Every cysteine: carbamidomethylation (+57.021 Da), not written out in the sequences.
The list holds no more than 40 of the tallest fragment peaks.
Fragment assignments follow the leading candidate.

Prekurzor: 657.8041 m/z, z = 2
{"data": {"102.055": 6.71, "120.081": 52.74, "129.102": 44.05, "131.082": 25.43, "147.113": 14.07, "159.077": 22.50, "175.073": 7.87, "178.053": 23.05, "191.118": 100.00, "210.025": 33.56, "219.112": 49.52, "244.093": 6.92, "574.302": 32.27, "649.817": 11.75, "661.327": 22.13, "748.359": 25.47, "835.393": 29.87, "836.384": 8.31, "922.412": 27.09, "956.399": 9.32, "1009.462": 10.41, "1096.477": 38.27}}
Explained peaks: 120.081 immonium F, 129.102 y1-H2O, 147.113 y1, 191.118 a2, 219.112 b2, 574.302 y5, 661.327 y6, 748.359 y7, 835.393 y8, 922.412 y9, 1009.462 y10, 1096.477 y11
Best candidate: AFSSSSSSPAMQK
Assignment confidence: 99%
Next best: none found
Mods: none
Intensity explained: 74%
Cleavages seen: 8 of 12
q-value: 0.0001

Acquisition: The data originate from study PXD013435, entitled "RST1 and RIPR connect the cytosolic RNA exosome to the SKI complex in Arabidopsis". Organism of origin: Arabidopsis thaliana. Flower buds lysed in Tris/NaCl/Triton buffer; anti-GFP (or anti-HA control) magnetic microbead IP on MACS columns; on-bead elution, trypsin digestion; nanoLC-MS/MS on EASY-nLC 1000 with Q Exactive Plus. The peptides come from proteins digested with trypsin.